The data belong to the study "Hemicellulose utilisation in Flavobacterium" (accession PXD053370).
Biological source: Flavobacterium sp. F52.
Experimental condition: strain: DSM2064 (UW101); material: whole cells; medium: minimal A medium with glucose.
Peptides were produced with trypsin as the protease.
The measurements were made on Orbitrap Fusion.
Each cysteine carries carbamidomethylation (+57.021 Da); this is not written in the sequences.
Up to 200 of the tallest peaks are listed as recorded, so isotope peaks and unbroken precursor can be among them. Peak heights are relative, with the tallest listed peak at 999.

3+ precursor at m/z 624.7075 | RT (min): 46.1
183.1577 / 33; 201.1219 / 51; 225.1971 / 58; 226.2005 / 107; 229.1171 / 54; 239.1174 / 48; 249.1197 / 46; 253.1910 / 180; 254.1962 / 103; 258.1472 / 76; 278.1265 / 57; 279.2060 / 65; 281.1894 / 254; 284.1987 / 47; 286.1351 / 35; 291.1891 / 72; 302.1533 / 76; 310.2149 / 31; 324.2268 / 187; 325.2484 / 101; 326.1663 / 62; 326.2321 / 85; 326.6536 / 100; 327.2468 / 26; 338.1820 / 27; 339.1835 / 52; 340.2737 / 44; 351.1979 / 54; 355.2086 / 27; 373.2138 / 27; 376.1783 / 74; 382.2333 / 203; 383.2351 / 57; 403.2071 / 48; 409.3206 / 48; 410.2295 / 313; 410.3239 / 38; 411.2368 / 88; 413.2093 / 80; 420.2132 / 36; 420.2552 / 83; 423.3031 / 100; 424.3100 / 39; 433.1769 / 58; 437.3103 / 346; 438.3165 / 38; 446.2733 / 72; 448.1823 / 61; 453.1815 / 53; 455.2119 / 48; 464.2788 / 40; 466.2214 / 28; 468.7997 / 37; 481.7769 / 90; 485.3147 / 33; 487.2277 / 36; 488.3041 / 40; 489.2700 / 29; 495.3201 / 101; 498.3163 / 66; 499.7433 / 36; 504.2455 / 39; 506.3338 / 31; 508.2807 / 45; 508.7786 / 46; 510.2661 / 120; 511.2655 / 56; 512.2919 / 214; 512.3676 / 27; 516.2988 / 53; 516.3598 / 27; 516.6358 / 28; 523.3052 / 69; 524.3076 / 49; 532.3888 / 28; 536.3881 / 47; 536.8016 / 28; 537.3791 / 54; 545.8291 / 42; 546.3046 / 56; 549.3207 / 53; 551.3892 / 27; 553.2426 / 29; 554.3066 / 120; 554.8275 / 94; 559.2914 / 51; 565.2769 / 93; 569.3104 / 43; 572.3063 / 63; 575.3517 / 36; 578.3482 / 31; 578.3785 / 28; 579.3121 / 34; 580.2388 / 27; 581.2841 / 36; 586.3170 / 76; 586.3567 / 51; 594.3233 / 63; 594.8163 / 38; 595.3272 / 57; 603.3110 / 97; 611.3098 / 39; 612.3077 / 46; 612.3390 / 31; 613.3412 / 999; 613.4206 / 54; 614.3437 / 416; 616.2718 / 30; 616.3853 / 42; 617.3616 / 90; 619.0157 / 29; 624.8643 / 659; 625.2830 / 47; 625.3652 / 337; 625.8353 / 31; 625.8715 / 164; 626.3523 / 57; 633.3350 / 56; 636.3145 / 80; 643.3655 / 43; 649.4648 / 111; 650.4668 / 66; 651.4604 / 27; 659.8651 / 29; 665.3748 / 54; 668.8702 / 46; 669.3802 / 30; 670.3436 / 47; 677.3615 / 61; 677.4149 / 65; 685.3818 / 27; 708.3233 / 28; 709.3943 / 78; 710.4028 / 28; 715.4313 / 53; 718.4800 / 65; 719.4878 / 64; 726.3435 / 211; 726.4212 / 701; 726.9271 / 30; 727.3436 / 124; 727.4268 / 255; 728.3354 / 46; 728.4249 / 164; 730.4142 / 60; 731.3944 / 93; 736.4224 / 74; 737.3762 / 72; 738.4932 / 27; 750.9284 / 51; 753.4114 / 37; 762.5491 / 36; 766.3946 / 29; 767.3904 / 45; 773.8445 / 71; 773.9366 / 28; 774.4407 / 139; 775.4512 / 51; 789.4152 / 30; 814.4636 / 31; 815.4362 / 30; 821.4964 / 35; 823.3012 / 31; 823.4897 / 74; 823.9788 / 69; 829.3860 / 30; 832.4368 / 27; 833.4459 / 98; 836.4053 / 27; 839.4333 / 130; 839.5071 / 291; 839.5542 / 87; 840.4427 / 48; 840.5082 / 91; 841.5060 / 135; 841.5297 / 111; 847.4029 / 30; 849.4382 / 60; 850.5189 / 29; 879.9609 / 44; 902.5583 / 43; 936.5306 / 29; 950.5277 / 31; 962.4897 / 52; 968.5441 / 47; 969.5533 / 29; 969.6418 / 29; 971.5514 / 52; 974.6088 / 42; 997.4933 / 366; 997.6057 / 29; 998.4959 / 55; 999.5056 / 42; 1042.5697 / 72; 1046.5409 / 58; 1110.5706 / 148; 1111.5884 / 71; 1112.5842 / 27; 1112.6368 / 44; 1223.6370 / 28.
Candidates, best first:
* IIVPILILSALDTPHEK (confidence 0.90)
Modifications: none
Calculated mass: 1871.1132 Da
Error: -6.7 ppm
Backbone bonds with an ion: 12 of 16
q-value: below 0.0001
Neutral mass: 1871.101 Da
Order taken from the database: S9-A10, H15-K17
Marked peaks: 258.1472 = y2-H2O | 413.2093 = y3 | 420.2132 = y7^2 | 423.3031 = b4 | 424.3100 = b4 isotope | 510.2661 = y4 | 511.2655 = y4 isotope | 516.2988 = y14^3 | 516.6358 = y14^3 isotope | 536.3881 = b5 | 549.3207 = y15^3 | 611.3098 = y5 | 612.3390 = y11^2 | 649.4648 = b6 | 650.4668 = b6 isotope | 659.8651 = y12-H2O^2 | 668.8702 = y12^2 | 708.3233 = y6-H2O | 726.3435 = y6 | 727.3436 = y6 isotope | 762.5491 = b7 | 773.9366 = y14^2 | 814.4636 = y15-H2O^2 | 823.4897 = y15^2 | 839.4333 = y7 | 840.4427 = y7 isotope | 997.4933 = y9 | 998.4959 = y9 isotope | 999.5056 = y9 2nd isotope | 1110.5706 = y10